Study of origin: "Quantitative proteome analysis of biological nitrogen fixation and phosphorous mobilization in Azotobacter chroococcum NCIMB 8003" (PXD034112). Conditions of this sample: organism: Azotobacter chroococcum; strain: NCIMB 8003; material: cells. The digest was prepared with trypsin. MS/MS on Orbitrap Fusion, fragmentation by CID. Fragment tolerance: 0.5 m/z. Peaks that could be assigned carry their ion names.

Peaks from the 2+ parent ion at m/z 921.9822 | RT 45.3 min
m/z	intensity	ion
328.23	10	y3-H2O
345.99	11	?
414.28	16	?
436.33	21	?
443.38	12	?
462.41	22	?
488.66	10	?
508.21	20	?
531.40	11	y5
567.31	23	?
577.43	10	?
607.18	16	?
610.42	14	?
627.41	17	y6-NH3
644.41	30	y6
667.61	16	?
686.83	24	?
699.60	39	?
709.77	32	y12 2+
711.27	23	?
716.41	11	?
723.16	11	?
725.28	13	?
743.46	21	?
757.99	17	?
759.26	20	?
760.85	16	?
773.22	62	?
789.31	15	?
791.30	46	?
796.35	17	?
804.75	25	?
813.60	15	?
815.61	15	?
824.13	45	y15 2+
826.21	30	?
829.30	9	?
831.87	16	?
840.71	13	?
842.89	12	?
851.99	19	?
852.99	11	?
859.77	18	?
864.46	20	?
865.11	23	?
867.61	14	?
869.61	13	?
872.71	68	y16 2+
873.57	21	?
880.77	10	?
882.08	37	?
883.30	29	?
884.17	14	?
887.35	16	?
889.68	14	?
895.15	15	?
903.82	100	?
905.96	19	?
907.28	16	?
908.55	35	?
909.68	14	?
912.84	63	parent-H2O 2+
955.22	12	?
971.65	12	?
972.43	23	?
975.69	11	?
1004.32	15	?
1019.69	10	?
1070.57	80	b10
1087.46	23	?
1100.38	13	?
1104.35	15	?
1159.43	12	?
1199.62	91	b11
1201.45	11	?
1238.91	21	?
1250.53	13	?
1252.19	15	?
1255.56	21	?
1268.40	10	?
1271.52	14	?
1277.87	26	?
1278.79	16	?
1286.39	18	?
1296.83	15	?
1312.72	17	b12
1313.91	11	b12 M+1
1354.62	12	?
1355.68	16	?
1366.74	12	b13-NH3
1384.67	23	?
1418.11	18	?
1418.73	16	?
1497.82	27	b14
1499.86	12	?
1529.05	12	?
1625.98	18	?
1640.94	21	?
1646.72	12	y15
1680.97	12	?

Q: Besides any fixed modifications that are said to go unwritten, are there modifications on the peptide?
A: No, none to report.

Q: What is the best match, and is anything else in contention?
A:
* VPGATPERFDEIANQAK [secure]